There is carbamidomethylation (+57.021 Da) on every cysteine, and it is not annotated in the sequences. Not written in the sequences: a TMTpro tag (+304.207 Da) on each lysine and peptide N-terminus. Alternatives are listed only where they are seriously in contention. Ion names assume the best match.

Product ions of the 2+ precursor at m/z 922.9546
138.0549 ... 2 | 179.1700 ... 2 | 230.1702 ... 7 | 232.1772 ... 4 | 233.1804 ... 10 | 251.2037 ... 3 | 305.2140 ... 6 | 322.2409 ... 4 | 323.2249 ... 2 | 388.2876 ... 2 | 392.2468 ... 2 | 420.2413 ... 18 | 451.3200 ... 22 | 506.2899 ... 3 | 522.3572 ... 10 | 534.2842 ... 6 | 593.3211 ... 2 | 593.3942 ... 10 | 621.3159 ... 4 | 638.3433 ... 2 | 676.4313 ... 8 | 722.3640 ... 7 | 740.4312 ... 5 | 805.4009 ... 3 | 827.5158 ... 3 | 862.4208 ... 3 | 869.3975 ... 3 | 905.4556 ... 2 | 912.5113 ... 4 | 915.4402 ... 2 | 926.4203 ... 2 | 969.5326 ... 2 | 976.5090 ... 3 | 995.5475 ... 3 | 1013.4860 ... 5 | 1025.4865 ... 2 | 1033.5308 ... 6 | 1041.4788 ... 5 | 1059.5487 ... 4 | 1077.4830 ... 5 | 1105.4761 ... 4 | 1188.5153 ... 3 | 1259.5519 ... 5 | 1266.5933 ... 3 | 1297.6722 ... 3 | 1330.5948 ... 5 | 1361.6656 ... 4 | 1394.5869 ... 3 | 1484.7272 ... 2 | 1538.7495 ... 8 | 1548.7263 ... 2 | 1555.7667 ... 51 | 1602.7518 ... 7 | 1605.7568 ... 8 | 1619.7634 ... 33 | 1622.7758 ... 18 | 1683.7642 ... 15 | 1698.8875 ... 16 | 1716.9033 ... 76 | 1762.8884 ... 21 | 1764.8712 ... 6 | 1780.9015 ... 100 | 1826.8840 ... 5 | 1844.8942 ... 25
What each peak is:
- y1 +K, 451.3200
- y2 +A, 522.3572
- y3 +A, 593.3942
- y6 +GYM[+31.9898], 976.5090
- b1 +D, 420.2413
- b2 +N, 534.2842
- b3 +S, 621.3159
- b4 +T, 722.3640
- b5 +M[+15.9949], 869.3975
- b6 +G, 926.4203
- b10, 1394.5869
- y7-CH4SO, 1059.5487
- y10-CH4SO, 1361.6656
- b5-CH4SO, 805.4009
- b6-CH4SO, 862.4208
- b7-CH4SO, 1025.4865
- b8-CH4SO, 1188.5153
- b9-CH4SO, 1259.5519
- b10-CH4SO, 1330.5948
- a1, 392.2468
- a2, 506.2899
- a3, 593.3211
- parent, 1844.8942
- cleaved tag, 305.2140
Proposed sequence: DNSTM[+15.9949]GYM[+31.9898]AAK (prob. 0.90)
Modified residues: oxidation on M5 and dioxidation on M8 | Precursor mass error: +0.3 ppm | Matched intensity: 25% | Bonds covered: 9 of 10 | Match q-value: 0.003 | From protein: Heat shock protein HSP 90-alpha (HSP90AA1, A0A9F2WCM8) | Protein positions: 617-627 | Observed mass: 1843.895 Da | Order taken from the database: Y7-M8

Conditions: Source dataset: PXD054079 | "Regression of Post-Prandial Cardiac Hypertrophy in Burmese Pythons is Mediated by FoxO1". The sample was taken from Python bivittatus. The enzyme used for digestion was trypsin. The mass spectrometer used for acquisition was Q Exactive HF-X. The software merged each recognised isotope cluster into one peak at charge 1.